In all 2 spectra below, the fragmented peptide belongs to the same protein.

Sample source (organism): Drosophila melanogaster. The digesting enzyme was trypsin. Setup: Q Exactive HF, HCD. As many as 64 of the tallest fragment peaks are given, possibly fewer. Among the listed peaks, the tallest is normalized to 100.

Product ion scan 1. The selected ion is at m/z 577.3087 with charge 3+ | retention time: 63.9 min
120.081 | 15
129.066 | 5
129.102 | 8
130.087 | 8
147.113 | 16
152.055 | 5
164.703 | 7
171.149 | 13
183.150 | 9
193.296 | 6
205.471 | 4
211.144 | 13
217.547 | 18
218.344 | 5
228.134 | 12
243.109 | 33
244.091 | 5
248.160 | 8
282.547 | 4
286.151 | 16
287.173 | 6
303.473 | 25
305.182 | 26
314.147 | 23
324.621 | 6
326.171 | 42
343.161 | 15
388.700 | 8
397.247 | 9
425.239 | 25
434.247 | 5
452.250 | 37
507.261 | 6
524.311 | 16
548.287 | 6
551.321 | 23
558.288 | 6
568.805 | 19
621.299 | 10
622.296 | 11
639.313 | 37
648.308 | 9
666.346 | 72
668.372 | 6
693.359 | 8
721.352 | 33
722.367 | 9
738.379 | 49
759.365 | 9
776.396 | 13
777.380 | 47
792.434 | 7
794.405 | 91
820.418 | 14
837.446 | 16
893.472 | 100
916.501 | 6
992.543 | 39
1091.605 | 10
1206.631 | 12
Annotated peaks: 120.08 -> immonium F; 129.07 -> b2; 129.10 -> y1-H2O; 130.09 -> y1-NH3; 147.11 -> y1; 183.15 -> int PL-CO; 211.14 -> int PL; 228.13 -> int VQ; 243.11 -> b3; 244.09 -> int QD; 248.16 -> y2; 286.15 -> a4; 287.17 -> y3-H2O; 305.18 -> y3; 314.15 -> b4; 326.17 -> int PLD; 343.16 -> int VQD; 388.70 -> y7-H2O++; 425.24 -> int PLDV; 452.25 -> y4; 507.26 -> b6-NH3; 524.31 -> int PLDVV; 551.32 -> y5; 621.30 -> b7-H2O; 639.31 -> b7; 666.35 -> y6; 721.35 -> b8-NH3; 738.38 -> b8; 776.40 -> y7-H2O; 777.38 -> y7-NH3; 794.41 -> y7; 820.42 -> b9-NH3; 837.45 -> b9; 893.47 -> y8; 992.54 -> y9; 1091.61 -> y10; 1206.63 -> y11
Top hit: AGNAPLDVVVQDVFGTK, almost certain

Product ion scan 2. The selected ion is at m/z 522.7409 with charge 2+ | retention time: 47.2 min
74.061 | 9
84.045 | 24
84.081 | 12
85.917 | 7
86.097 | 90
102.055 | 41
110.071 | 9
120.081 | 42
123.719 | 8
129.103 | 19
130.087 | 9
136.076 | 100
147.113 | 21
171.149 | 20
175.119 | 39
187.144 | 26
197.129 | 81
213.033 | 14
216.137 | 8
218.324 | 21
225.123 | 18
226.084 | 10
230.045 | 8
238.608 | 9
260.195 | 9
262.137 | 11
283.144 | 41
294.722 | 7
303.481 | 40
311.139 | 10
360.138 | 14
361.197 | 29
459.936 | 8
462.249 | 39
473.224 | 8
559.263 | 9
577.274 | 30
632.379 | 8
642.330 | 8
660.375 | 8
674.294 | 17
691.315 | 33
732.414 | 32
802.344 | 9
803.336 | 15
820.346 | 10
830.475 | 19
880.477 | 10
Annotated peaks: 74.06 -> immonium T; 84.05 -> a1; 86.10 -> immonium L/I; 102.06 -> immonium E; 175.12 -> y1; 197.13 -> a2; 225.12 -> b2; 361.20 -> y2; 462.25 -> y3; 559.26 -> y4-H2O; 577.27 -> y4; 674.29 -> y5-NH3; 691.32 -> y5; 802.34 -> y6-H2O; 803.34 -> y6-NH3; 820.35 -> y6
Top hit: [Gln->pyro-Glu]-QLENDTWR, almost certain

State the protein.
Filamin-A (cher, Q9VEN1).